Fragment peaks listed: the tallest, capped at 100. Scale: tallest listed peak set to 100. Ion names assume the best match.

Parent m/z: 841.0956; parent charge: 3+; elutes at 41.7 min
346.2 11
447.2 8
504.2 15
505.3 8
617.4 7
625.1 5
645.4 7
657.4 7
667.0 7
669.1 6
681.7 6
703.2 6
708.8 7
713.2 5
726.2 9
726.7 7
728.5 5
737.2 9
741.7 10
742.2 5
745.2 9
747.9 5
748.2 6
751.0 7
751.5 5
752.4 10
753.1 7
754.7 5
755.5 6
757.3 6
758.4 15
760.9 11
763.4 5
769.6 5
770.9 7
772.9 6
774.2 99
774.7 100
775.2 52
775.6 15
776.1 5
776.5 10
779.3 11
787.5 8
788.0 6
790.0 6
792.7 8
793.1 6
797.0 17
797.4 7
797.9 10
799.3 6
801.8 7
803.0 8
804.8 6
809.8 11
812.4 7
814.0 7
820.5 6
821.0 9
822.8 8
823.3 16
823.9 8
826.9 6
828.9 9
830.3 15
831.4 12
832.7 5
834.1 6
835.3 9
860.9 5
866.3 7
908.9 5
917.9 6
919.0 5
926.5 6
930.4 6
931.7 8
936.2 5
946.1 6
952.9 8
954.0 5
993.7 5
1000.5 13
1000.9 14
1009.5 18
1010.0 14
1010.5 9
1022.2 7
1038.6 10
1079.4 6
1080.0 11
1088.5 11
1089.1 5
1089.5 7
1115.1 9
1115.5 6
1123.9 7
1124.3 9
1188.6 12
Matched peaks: {"346.2": "y3", "447.2": "y4", "504.2": "y5", "617.4": "y6", "760.9": "b15^2", "787.5": "b16-H2O^2", "826.9": "y16^2", "835.3": "precursor-H2O^3", "926.5": "b10", "930.4": "y9", "952.9": "b19^2", "1000.5": "b20-H2O^2", "1009.5": "b20^2 or b11-H2O", "1088.5": "b22^2", "1115.1": "b23-H2O^2", "1124.3": "b23^2", "1188.6": "b24^2"}
Sequence: IASVKPSDAGTYVCQAQNALGTAQK (prob. 0.99)
PTMs: none; Intensity explained: 16%; Cleavages seen: 10 of 24; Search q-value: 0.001; Protein: Basement membrane-specific heparan sulfate proteoglycan core protein (Hspg2, Q05793); Organism: Mus musculus

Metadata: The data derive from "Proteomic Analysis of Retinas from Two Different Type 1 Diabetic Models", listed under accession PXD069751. Organism(s): Mus musculus. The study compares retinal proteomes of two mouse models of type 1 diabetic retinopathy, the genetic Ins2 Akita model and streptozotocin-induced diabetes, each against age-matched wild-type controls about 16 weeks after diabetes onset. Digestion protease: trypsin. The mass spectrometer used was Orbitrap Eclipse, with CID as the fragmentation method. Fragments were measured at unit resolution, so match them within 0.5 m/z.